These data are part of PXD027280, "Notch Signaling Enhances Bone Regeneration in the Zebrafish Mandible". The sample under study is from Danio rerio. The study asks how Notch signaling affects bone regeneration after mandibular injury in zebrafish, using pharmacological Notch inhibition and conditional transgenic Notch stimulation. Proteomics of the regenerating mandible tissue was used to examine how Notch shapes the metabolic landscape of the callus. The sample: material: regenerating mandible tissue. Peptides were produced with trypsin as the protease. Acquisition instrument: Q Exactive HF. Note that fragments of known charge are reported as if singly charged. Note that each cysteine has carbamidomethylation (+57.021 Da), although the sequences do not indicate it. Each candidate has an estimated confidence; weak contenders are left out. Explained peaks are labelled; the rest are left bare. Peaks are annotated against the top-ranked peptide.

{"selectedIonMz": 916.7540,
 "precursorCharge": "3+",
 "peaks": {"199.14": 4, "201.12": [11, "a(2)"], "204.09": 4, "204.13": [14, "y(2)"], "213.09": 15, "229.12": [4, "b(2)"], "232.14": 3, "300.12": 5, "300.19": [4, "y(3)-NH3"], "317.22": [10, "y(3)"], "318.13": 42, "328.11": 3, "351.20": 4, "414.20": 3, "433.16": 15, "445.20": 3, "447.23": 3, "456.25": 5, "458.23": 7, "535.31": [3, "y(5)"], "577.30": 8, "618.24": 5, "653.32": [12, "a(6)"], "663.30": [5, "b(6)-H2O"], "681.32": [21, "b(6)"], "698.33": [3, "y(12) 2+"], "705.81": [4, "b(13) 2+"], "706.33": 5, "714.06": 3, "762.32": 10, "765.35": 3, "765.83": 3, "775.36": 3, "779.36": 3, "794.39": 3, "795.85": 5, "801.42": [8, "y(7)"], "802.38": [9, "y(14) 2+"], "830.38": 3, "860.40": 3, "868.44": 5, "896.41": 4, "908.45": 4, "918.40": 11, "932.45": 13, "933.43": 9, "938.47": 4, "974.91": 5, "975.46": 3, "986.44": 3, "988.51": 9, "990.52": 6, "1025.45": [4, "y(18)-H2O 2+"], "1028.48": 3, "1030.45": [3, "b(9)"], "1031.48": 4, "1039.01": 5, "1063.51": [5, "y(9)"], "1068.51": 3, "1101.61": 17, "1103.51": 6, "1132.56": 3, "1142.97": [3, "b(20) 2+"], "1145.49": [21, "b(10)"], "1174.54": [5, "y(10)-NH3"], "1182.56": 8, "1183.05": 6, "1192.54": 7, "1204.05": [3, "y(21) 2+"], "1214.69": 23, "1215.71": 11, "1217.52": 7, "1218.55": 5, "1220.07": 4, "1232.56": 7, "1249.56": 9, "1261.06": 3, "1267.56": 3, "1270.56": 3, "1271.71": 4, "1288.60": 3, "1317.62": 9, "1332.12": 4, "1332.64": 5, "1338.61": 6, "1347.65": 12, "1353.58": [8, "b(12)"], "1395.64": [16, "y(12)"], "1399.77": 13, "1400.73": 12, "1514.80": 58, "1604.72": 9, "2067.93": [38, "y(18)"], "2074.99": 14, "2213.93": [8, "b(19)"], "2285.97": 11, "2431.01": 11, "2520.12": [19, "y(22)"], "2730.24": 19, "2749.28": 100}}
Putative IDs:
* LDLSDHPHDDAHGFQFDHEAFLGK (prob. 99%)
PTMs: none
Chemical formula: C123H170N34O39
Theoretical neutral mass: 2747.2364 Da
Precursor mass error: +1.4 ppm
Intensity explained: 26%
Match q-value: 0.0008
Protein match: Reticulocalbin 3, EF-hand calcium-binding domain (rcn3, I3IRX8)
Protein positions: 30-53
Organism: Danio rerio
Neutral mass: 2747.240 Da